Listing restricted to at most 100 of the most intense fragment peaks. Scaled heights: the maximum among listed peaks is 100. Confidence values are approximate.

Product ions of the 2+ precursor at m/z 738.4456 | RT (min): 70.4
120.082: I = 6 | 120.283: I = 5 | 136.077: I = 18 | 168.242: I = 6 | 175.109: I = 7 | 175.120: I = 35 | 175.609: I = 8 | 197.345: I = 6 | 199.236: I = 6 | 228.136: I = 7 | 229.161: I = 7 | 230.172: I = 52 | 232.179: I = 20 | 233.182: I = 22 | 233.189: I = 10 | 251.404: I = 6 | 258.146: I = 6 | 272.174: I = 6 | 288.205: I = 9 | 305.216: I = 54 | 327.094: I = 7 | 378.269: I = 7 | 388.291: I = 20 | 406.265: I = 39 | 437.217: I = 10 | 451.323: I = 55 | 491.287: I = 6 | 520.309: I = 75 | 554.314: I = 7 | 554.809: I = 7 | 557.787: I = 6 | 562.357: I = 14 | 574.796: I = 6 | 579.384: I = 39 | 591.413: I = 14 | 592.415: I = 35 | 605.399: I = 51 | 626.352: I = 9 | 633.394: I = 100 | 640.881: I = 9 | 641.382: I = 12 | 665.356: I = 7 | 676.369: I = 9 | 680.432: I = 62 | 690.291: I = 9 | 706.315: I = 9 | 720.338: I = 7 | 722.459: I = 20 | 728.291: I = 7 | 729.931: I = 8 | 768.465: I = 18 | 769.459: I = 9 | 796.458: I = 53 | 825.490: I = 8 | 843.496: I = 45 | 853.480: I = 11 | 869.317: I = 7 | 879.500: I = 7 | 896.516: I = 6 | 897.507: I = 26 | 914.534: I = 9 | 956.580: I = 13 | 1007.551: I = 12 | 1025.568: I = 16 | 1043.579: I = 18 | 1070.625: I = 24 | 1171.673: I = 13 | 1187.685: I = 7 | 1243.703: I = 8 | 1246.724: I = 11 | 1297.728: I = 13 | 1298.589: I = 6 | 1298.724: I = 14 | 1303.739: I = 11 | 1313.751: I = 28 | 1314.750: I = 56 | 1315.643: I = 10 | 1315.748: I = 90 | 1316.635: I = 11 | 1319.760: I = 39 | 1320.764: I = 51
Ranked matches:
* (tmtpro)-TNIYTQK(tmtpro) (almost certain)
Chemical formula: C54[13C]14H112N12[15N]4O19
Monoisotopic mass: 1474.8641 Da
Error: +8.5 ppm
Explained intensity: 47%
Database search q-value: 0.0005
Source protein: STING ER exit protein (Steep1, Q8VDP2)
Residues: 129-135
Taxon: Mus musculus
Neutral mass: 1474.877 Da
Stretches of unproven order: none
Peak assignments: 136.077 -> imm(Y), 228.136 -> internal-NI, 305.216 -> intact tag, 378.269 -> a1, 406.265 -> b1, 451.323 -> y1, 520.309 -> b2, 562.357 -> y2-NH3, 579.384 -> y2, 605.399 -> a3, 633.394 -> b3, 680.432 -> y3, 729.931 -> prec-NH3(2+), 768.465 -> a4, 796.458 -> b4, 825.490 -> y4-H2O, 843.496 -> y4, 879.500 -> b5-H2O, 897.507 -> b5, 956.580 -> y5, 1007.551 -> b6-H2O, 1025.568 -> b6, 1070.625 -> y6

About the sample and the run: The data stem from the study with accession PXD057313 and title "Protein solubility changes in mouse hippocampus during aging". Species: Mus musculus. For digestion, trypsin was used. Measured on Orbitrap Exploris 480 (HCD).